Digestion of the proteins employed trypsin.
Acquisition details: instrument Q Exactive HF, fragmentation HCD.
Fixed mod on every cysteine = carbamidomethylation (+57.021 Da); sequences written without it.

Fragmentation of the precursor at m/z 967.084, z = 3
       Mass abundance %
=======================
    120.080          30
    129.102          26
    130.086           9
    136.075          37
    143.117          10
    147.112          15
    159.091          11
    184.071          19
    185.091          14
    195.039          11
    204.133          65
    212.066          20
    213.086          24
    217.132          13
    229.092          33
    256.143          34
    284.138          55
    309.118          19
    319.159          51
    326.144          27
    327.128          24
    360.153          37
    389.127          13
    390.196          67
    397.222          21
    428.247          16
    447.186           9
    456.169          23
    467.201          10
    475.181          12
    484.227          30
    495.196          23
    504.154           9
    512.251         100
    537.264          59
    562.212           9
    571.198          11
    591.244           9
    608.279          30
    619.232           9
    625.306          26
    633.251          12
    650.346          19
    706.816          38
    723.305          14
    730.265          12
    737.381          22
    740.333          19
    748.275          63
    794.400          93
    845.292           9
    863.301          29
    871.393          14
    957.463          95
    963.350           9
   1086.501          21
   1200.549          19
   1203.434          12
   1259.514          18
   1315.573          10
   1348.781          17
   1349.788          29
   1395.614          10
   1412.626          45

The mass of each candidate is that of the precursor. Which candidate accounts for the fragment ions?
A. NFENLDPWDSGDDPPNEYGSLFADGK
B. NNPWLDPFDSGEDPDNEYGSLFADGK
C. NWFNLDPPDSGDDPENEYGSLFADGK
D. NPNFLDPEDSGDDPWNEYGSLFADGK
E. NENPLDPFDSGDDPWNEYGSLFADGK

B, that is, NNPWLDPFDSGEDPDNEYGSLFADGK.

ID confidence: confident
Interpreted peaks: 120.080 -> imm. F; 129.102 -> y1-H2O; 130.086 -> y1-NH3; 136.075 -> imm. Y; 147.112 -> y1; 159.091 -> imm. W; 185.091 -> internal DP-CO; 204.133 -> y2; 212.066 -> b2-NH3; 213.086 -> internal DP; 229.092 -> b2; 256.143 -> internal PW-CO; 284.138 -> internal PW; 309.118 -> b3-NH3; 319.159 -> y3; 326.144 -> b3; 327.128 -> internal PDN; 360.153 -> internal DPF; 389.127 -> internal DSGE; 390.196 -> y4; 397.222 -> internal PWL; 447.186 -> internal PFDS; 456.169 -> internal PDNE; 475.181 -> internal DPFD; 495.196 -> b4-NH3; 512.251 -> internal PWLD; 537.264 -> y5; 608.279 -> b5-NH3; 619.232 -> internal PDNEY; 625.306 -> b5; 633.251 -> internal PFDSGE; 650.346 -> y6; 706.816 -> y13^2; 723.305 -> b6-NH3; 737.381 -> y7; 740.333 -> b6; 794.400 -> y8; 957.463 -> y9; 1086.501 -> y10; 1200.549 -> y11; 1315.573 -> y12; 1412.626 -> y13